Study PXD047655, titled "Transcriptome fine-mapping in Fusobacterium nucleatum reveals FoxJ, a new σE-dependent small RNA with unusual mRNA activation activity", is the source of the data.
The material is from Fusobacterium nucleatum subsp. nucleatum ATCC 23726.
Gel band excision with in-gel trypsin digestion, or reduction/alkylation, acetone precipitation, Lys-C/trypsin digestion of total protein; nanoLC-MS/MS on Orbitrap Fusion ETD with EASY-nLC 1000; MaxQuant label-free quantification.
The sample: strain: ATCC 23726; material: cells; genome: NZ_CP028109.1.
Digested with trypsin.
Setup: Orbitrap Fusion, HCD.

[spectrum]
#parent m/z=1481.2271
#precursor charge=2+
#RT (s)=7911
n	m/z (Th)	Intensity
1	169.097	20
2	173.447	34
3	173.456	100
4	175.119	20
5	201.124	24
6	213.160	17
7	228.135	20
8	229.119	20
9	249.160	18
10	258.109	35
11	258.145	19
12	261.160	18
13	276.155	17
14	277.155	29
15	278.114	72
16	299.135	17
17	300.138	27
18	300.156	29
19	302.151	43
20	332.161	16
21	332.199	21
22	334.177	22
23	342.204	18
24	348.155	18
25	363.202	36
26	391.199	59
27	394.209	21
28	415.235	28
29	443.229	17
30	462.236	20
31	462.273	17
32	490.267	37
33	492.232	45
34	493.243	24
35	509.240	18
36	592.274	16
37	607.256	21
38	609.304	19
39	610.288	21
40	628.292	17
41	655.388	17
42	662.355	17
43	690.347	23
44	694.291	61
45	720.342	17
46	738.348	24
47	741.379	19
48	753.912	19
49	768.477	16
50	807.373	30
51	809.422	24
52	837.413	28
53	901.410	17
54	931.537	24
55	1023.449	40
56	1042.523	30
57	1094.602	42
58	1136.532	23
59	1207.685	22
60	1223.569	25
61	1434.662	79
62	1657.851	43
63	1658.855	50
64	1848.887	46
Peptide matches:
#1 GGYLVEAFLYPGFLPNSLSEISDSEEK (prob. 0.99)
PTMs: none; Monoisotopic mass: 2960.4331 Da; Precursor mass error: +2.2 ppm; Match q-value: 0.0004; From protein: 4-hydroxy-3-methylbut-2-enyl diphosphate reductase (ispH, Q8RI52); Location: 404-430; Protein's organism: Fusobacterium nucleatum; Residues whose order the peaks leave open: G1-Y3, E6-A7, L9-Y10, P11-L14, P15-N16, S19-E20, S24-E25, E26-K27
Labelled peaks: 276.155 = y2 | 492.232 = y4 | 607.256 = y5 | 694.291 = y6 | 807.373 = y7 | 1023.449 = y9 | 1136.532 = y10 | 1223.569 = y11 | 1434.662 = y13 | 1848.887 = y17 | 278.114 = b3 | 391.199 = b4 | 490.267 = b5 | 690.347 = b7 | 837.413 = b8 | 258.145 = y2-H2O | 363.202 = a4 | 462.273 = a5 | 662.355 = a7 | 809.422 = a8 | 299.135 = int PNS | 300.156 = int VEA | 302.151 = int PGF | 332.199 = int AFL | 334.177 = int GYL | 342.204 = int LVE | 348.155 = int EAF | 415.235 = int PGFL | 628.292 = int PNSLSE